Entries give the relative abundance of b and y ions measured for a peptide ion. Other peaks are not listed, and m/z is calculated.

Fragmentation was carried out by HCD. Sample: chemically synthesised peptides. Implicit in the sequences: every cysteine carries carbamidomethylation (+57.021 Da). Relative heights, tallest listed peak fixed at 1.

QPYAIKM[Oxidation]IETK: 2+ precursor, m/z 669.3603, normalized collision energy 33
147.11 0.42 y1
226.12 0.05 b2
248.16 1.00 y2
377.20 0.14 y3
383.21 0.04 y6^2
389.18 0.04 b3
439.75 0.04 y7^2
475.27 0.06 y8^2
490.29 0.10 y4
556.80 0.15 y9^2
596.31 0.04 b10^2
605.33 0.14 y10^2
637.32 0.17 y5
765.42 0.43 y6
878.50 0.19 y7
949.54 0.10 y8
1112.60 0.18 y9
1191.61 0.03 b10

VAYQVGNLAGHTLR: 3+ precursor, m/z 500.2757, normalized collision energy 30
171.11 0.69 b2
175.12 0.38 y1
263.66 0.08 y4^2
288.20 0.09 y2
292.17 0.08 y5^2
327.69 0.06 y6^2
334.18 0.10 b3
384.23 0.13 y7^2
389.25 0.17 y3
441.25 0.43 y8^2
462.23 0.16 b4
469.76 0.56 y9^2
519.30 1.00 y10^2
526.31 0.15 y4
583.33 0.96 y11^2
583.33 0.96 y5
654.37 0.89 y6
664.86 0.26 y12^2
700.38 0.15 y13^2
767.45 0.14 y7
881.50 0.37 y8
938.52 0.65 y9

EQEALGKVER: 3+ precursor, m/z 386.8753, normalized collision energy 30
175.12 0.38 y1
258.11 0.02 b2
266.17 0.13 y4^2
294.68 0.64 y5^2
304.16 0.23 y2
351.22 0.50 y6^2
386.74 0.38 y7^2
403.23 0.76 y3
451.26 0.25 y8^2
515.29 0.13 y9^2
531.32 0.19 y4
588.35 1.00 y5
701.43 0.17 y6
772.47 0.05 y7

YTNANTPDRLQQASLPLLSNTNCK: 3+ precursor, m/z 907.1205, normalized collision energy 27
147.11 0.02 y1
265.12 0.08 b2
307.14 0.04 y2
379.16 0.07 b3
421.19 0.05 y3
450.20 0.07 b4
522.23 0.06 y4
523.77 0.31 y9^2
564.24 0.03 b5
580.31 0.03 y10^2
636.28 0.05 y5
637.81 0.01 b11^2
665.29 0.03 b6
701.84 0.07 b12^2
723.31 0.24 y6
737.36 0.06 b13^2
780.87 0.03 b14^2
836.39 0.20 y7
922.00 0.02 y16^2
949.48 0.07 y8
979.51 0.02 y17^2
1028.04 0.18 y18^2
1033.47 0.02 b9
1046.53 1.00 y9
1078.56 0.08 y19^2
1135.58 0.10 y20^2
1146.55 0.03 b10
1159.61 0.08 y10
1171.10 0.04 y21^2
1228.12 0.06 y22^2
1246.65 0.08 y11
1274.61 0.07 b11
1317.68 0.05 y12
1445.74 0.03 y13
1473.71 0.02 b13
1560.74 0.02 b14
1673.82 0.10 b15

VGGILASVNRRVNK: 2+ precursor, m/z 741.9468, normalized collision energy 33
147.11 0.82 y1
214.12 0.92 b3
261.16 0.32 y2
327.20 0.90 b4
440.29 0.22 b5
516.33 0.29 y4
562.34 0.86 b11^2
611.87 0.50 b12^2
668.89 1.00 b13^2
692.41 0.32 y13^2

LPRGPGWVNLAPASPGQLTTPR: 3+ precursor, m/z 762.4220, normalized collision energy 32
175.12 0.26 y1
211.14 0.24 b2
272.17 0.11 y2
358.21 0.05 y6^2
382.71 0.04 b7^2
432.25 0.10 b8^2
435.25 0.17 y8^2
474.27 0.07 y4
478.76 0.11 y9^2
489.27 0.47 b9^2
545.81 0.23 b10^2
562.81 0.27 y11^2
581.33 0.11 b11^2
587.35 0.06 y5
598.33 0.09 y12^2
764.42 0.08 b7
772.43 0.12 y7
863.49 0.12 b8
869.48 0.51 y8
956.52 0.21 y9
977.53 0.26 b9
1027.55 0.15 y10
1124.61 1.00 y11
1161.65 0.32 b11
1195.64 0.12 y12

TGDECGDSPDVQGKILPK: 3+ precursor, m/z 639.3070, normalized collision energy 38
147.11 0.19 y1
159.08 0.31 b2
244.17 1.00 y2
274.10 0.47 b3
357.25 0.17 y3
403.15 0.08 b4
441.79 0.03 y8^2
470.33 0.04 y4
499.31 0.02 y9^2
547.83 0.14 y10^2
563.18 0.03 b5
591.35 0.06 y11^2
598.43 0.03 y5
620.20 0.01 b6
648.86 0.01 y12^2
655.45 0.18 y6
677.37 0.02 y13^2
735.23 0.03 b7
757.39 0.01 y14^2
783.51 0.12 y7
822.26 0.03 b8
882.58 0.07 y8
997.60 0.05 y9
1034.34 0.02 b10
1094.66 0.10 y10
1181.69 0.02 y11
1353.74 0.02 y13

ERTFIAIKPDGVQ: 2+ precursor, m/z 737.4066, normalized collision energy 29
147.08 0.18 y1
246.14 0.04 y2
286.15 0.07 b2
303.17 0.03 y3
359.70 0.01 b6^2
387.20 0.03 b3
418.19 0.03 y4
480.29 0.01 b8^2
515.25 1.00 y5
528.81 0.10 b9^2
534.27 0.04 b4
586.33 0.42 b10^2
614.84 0.03 b11^2
643.34 0.29 y6
647.35 0.18 b5
664.37 0.23 b12^2
672.89 0.16 y12^2
718.39 0.22 b6
756.43 0.03 y7
827.46 0.06 y8
831.47 0.60 b7
940.55 0.02 y9
959.57 0.78 b8
1056.62 0.01 b9
1087.61 0.01 y10
1171.65 0.05 b10
1188.66 0.02 y11
1228.67 0.02 b11
1327.74 0.02 b12

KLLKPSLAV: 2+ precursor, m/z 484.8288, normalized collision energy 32
118.09 0.61 y1
189.12 0.82 y2
242.19 0.41 b2
302.21 0.06 y3
334.23 0.02 b6^2
355.27 0.51 b3
389.24 0.02 y4
390.77 0.09 b7^2
483.37 0.30 b4
486.29 1.00 y5
580.42 0.02 b5
614.39 0.29 y6
667.45 0.08 b6
727.47 0.53 y7
780.53 0.28 b7
840.56 0.32 y8
851.57 0.26 b8

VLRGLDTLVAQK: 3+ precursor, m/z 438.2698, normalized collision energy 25
147.11 0.19 y1
213.16 0.05 b2
223.14 0.11 y4^2
275.17 0.07 y2
279.68 0.03 y5^2
327.70 0.08 b6^2
330.21 0.03 y6^2
346.21 0.49 y3
378.22 0.11 b7^2
434.77 0.06 b8^2
445.28 1.00 y4
539.37 0.05 b5
550.82 0.16 y10^2
558.36 0.21 y5
607.37 0.27 y11^2
654.39 0.24 b6
659.41 0.08 y6
755.44 0.58 b7
868.53 0.23 b8